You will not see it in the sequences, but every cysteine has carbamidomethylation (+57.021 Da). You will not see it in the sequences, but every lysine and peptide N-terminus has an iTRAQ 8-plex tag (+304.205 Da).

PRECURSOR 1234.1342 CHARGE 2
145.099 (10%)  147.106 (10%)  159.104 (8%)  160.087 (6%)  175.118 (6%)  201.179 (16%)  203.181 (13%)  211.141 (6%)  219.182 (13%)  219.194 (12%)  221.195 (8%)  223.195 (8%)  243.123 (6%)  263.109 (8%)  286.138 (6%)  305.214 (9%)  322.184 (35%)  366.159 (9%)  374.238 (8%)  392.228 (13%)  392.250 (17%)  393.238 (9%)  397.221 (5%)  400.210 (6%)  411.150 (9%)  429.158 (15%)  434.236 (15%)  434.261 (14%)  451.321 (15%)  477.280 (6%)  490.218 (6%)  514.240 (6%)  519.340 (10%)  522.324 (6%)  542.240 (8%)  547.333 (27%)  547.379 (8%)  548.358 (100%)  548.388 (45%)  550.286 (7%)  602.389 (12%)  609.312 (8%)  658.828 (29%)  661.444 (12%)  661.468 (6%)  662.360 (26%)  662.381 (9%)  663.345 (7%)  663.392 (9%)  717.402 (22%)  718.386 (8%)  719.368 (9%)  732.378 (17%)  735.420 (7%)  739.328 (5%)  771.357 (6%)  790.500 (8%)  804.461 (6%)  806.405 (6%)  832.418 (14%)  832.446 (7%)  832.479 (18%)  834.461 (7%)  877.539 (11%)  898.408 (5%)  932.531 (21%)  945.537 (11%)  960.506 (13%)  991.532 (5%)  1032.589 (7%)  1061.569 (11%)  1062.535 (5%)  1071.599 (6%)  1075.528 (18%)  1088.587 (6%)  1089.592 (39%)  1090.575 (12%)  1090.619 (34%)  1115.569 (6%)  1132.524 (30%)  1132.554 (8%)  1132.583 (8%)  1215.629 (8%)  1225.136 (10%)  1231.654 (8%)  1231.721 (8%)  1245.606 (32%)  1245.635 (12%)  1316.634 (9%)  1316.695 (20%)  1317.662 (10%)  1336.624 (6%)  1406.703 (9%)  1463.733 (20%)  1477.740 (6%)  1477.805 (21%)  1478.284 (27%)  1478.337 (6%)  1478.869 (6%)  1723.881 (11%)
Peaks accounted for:
ion	m/z
y1	175.118
y2	322.184
y8	932.531
y9	1061.569
y11	1336.624
b1	434.261
b2	547.333
b3	662.360
b5	832.479
b7	1032.589
b10	1406.703
a2	519.340
parent-H2O++	1225.136
intact tag	305.214
Best candidate: ELN[Deamidated]GILSVCDEPLVSVDFR (0.98)
Chemical formula: C101[13C]7H175N26[15N]O36S
Error: -3.3 ppm
Share of listed intensity explained: 16%
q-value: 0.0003
Protein match: Glyceraldehyde-3-phosphate dehydrogenase (F8UX79)
Location: 338-356
Protein's organism: Arachis hypogaea
Precursor neutral mass: 2466.254 Da

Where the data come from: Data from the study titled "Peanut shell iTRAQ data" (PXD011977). This sample is of Arachis hypogaea origin. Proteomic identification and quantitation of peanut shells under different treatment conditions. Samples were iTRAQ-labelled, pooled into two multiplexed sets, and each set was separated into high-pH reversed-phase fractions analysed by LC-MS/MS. Sample details: run type: fraction series; material: shell; extract: high-pH reversed-phase peptide fraction; itraq channels: mixed treatment conditions. Protease: trypsin. Measurements were performed with TripleTOF 5600 as the instrument.